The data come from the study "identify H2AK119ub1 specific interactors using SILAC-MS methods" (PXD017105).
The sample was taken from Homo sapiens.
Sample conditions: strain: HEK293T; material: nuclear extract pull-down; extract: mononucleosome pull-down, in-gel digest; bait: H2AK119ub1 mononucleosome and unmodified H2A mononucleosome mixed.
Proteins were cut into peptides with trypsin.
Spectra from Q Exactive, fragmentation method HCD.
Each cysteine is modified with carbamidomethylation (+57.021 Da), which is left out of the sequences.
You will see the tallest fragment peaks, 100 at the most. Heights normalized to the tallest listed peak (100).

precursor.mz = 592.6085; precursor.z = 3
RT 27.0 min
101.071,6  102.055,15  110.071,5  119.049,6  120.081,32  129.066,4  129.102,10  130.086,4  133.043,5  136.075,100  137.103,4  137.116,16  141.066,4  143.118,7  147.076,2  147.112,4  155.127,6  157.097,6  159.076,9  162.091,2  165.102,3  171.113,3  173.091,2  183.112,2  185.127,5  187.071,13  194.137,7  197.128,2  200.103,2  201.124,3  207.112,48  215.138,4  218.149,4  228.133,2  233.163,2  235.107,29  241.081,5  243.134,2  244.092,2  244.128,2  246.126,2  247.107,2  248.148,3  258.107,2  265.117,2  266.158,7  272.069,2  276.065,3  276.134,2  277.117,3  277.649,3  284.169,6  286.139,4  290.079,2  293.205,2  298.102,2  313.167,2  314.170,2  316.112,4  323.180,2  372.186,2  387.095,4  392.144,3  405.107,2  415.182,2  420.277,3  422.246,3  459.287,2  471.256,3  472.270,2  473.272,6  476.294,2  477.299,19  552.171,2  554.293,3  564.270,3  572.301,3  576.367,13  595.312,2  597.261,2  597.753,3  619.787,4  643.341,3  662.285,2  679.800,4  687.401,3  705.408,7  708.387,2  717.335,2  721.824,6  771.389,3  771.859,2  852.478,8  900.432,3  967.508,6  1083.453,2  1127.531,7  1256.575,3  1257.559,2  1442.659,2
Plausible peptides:
1) YAVGEECDFEVGK[+8.0142]EK[+8.0142] (prob. 0.99)
Modifications: a heavy SILAC label on K13 and a heavy SILAC label on K15
Molecular formula: C64[13C]12H114N14[15N]4O28S
Theoretical neutral mass: 1774.8055 Da
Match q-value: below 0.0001
Source protein: Tyrosine-protein kinase BAZ1B (BAZ1B, Q9UIG0)
Protein positions: 114-128
Measured neutral mass: 1774.804 Da
Peak assignments:
ion	m/z
y1	155.127
y2	284.169
y3	420.277
y4	477.299
y5	576.367
y6	705.408
y7	852.478
y8	967.508
y9	1127.531
y9++	564.270
y10	1256.575
y12++	721.824
b2	235.107
y1-H2O	137.116
y2-H2O	266.158
y4-H2O	459.287
y6-H2O	687.401
y10-H2O++	619.787
a2	207.112
internal VG-CO	129.102
internal AV-CO	143.118
internal VG	157.097
internal GE-CO	159.076
internal AV	171.113
internal GE	187.071
internal GK[+8.0142]	194.137
internal AVG	228.133
internal EC-H2O	272.069
internal CD	276.065
internal FE	277.117
internal VGE	286.139
internal EC	290.079
internal VGK[+8.0142]	293.205
internal GEE-H2O	298.102
internal GEE	316.112
internal GK[+8.0142]E	323.180
internal ECD-H2O	387.095
internal DFE	392.144
internal ECD	405.107
internal VGEE	415.182
internal EVGK[+8.0142]	422.246
internal ECDF	552.171
immonium E	102.055
immonium F	120.081
immonium C(cam)	133.043
immonium Y	136.075